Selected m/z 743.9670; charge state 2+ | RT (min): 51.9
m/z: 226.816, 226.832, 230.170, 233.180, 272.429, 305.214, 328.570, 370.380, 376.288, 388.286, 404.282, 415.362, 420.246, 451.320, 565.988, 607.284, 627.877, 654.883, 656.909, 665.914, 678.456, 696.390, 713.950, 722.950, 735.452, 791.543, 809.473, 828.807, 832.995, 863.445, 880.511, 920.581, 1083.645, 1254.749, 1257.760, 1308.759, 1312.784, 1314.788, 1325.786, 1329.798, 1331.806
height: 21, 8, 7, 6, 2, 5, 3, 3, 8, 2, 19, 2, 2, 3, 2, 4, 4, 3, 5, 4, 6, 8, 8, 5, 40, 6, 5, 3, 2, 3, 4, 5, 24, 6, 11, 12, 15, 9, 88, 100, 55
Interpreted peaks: 305.21 is cleaved tag; 376.29 is a(1); 404.28 is b(1); 656.91 is b(6)(2+); 678.46 is y(3); 696.39 is b(3); 735.45 is prec-NH3(2+); 791.54 is y(4); 809.47 is b(4); 880.51 is b(5); 920.58 is y(5); 1083.65 is y(6)
Peptide call: (+304.21)-VYEIAK(+304.21)R (high)
Modified residues: a TMTpro tag on the N-terminus and a TMTpro tag on K6 | Mass error: +2.0 ppm | Intensity explained: 26% | Backbone bonds with an ion: 6 of 6 | Organism: Bdellovibrio bacteriovorus | Neutral mass: 1485.919 Da

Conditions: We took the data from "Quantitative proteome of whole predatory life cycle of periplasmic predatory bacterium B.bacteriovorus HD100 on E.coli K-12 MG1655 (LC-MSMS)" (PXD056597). The material is from Bdellovibrio bacteriovorus HD100. Recorded for this sample: strain: HD100 and K-12 MG1655; material: cell pellet; genotype: wild type; medium: Ca/HEPES buffer. Digestion was done with trypsin. Data acquired on Orbitrap Fusion Lumos.